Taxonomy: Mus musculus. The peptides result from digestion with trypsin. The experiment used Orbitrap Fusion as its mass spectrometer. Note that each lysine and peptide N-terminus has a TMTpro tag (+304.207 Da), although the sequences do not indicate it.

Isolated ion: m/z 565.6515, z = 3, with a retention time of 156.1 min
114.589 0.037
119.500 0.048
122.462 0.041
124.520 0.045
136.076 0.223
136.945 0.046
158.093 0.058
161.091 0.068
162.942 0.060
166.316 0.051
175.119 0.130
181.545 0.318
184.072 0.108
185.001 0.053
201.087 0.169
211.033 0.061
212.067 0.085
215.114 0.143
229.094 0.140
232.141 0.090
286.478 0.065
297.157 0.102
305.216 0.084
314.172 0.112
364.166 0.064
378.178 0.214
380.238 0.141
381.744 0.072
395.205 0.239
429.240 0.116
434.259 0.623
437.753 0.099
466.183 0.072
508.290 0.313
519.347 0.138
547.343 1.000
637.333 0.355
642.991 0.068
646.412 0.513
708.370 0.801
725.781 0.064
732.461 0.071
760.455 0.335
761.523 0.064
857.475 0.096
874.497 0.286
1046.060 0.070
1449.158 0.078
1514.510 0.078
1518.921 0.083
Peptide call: ELVNNLAEIYGR 99%
Mods: only the fixed ones
Formula: C69[13C]7H124N18[15N]2O23
Monoisotopic mass: 1693.9324 Da
Mass error: +0.2 ppm
Matched intensity: 73%
Protein: EH domain-containing protein 3 (Ehd3, Q9QXY6)
Species: Mus musculus
Residues whose order the peaks leave open: none
Peaks accounted for:
114.589 0.037 <n/a>
119.500 0.048 <n/a>
122.462 0.041 <n/a>
124.520 0.045 <n/a>
136.076 0.223 <imm. Y>
136.945 0.046 <n/a>
158.093 0.058 <y1-NH3>
161.091 0.068 <n/a>
162.942 0.060 <n/a>
166.316 0.051 <n/a>
175.119 0.130 <y1>
181.545 0.318 <n/a>
184.072 0.108 <n/a>
185.001 0.053 <n/a>
201.087 0.169 <int(AE)>
211.033 0.061 <n/a>
212.067 0.085 <n/a>
215.114 0.143 <y2-NH3>
229.094 0.140 <int(NN)>
232.141 0.090 <y2>
286.478 0.065 <n/a>
297.157 0.102 <n/a>
305.216 0.084 <whole tag>
314.172 0.112 <int(LAE)>
364.166 0.064 <n/a>
378.178 0.214 <y3-NH3>
380.238 0.141 <n/a>
381.744 0.072 <n/a>
395.205 0.239 <y3>
429.240 0.116 <n/a>
434.259 0.623 <b1>
437.753 0.099 <n/a>
466.183 0.072 <n/a>
508.290 0.313 <y4>
519.347 0.138 <a2>
547.343 1.000 <b2>
637.333 0.355 <y5>
642.991 0.068 <n/a>
646.412 0.513 <b3>
708.370 0.801 <y6>
725.781 0.064 <n/a>
732.461 0.071 <a4>
760.455 0.335 <b4>
761.523 0.064 <n/a>
857.475 0.096 <b5-NH3>
874.497 0.286 <b5>
1046.060 0.070 <n/a>
1449.158 0.078 <n/a>
1514.510 0.078 <n/a>
1518.921 0.083 <n/a>